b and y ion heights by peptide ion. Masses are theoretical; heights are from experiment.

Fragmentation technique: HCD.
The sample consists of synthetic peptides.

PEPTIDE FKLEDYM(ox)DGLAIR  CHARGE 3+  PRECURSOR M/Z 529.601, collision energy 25
```text
175.119:10 y1
180.124:1 y3++
236.666:4 y4++
265.176:1 y5++
276.171:22 b2
288.203:17 y2
322.690:1 y6++
359.240:73 y3
389.255:4 b3
396.208:19 y7++
398.697:7 b6++
472.215:12 b7++
472.324:29 y4
477.739:15 y8++
518.297:12 b4
529.346:58 y5
529.729:13 b8++
535.253:3 y9++
558.239:11 b9++
599.774:2 y10++
614.781:3 b10++
633.324:22 b5
644.373:100 y6
656.316:8 y11++
720.364:8 y12++
791.408:13 y7
796.388:40 b6
943.423:5 b7
1058.450:3 b8
1069.498:3 y9
1115.471:11 b9
1228.555:1 b10
1299.593:1 b11
```

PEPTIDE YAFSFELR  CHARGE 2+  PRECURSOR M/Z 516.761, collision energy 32
```text
175.119:6 y1
235.108:44 b2
282.661:1 y4++
288.203:14 y2
326.177:1 y5++
382.176:2 b3
399.711:3 y6++
417.246:6 y3
469.208:1 b4
564.314:22 y4
651.346:56 y5
798.414:100 y6
869.452:35 y7
```

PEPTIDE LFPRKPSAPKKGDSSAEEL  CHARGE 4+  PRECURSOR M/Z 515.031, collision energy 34
```text
132.102:100 y1
261.160:21 b2
449.269:2 b8++
503.956:3 b14+++
532.967:6 b15+++
556.646:21 b16+++
561.843:2 b10++
599.655:31 y17+++
599.660:31 b17+++
625.890:3 b11++
642.409:9 b5
642.674:8 b18+++
711.914:6 b13++
755.430:10 b14++
772.402:5 y15++
798.946:9 b15++
834.465:27 b16++
897.531:10 b8
898.979:14 y17++
898.986:14 b17++
```

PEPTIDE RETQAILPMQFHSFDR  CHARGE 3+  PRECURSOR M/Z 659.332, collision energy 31
```text
175.119:30 y1
286.151:3 b2
293.651:15 b5++
331.156:12 y5++
350.193:12 b6++
404.690:10 y6++
406.735:11 b7++
455.261:5 b8++
468.720:4 y7++
515.257:13 b4
524.246:31 y4
534.240:6 y8++
582.766:85 y9++
586.294:76 b5
639.308:6 y10++
661.305:40 y5
699.378:83 b6
770.390:3 b13++
808.374:39 y6
812.462:100 b7
901.438:5 b15++
936.432:27 y7
1040.556:14 b9
1067.473:14 y8
1164.526:94 y9
1168.614:9 b10
1277.609:4 y10
1315.683:5 b11
```

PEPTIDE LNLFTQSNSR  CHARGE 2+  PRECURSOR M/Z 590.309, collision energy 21
```text
175.119:5 y1
228.134:90 b2
262.151:4 y2
341.218:62 b3
376.194:8 y3
463.226:27 y4
476.746:26 y8++
488.287:21 b4
533.767:12 y9++
589.334:7 b5
591.284:28 y5
692.332:100 y6
717.393:6 b6
839.401:94 y7
952.485:62 y8
1066.528:6 y9
```

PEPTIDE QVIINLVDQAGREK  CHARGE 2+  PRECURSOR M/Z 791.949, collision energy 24
```text
147.113:5 y1
228.134:60 b2
276.155:6 y2
341.218:68 b3
454.302:29 b4
489.278:16 y4
560.315:19 y5
565.302:6 y10++
568.345:20 b5
621.844:23 y11++
678.386:86 y12++
681.429:21 b6
688.374:100 y6
718.896:18 b13++
727.920:26 y13++
780.498:15 b7
803.401:53 y7
895.525:38 b8
902.469:62 y8
1015.553:38 y9
1129.596:93 y10
1242.680:69 y11
1307.743:5 b12
1355.764:47 y12
```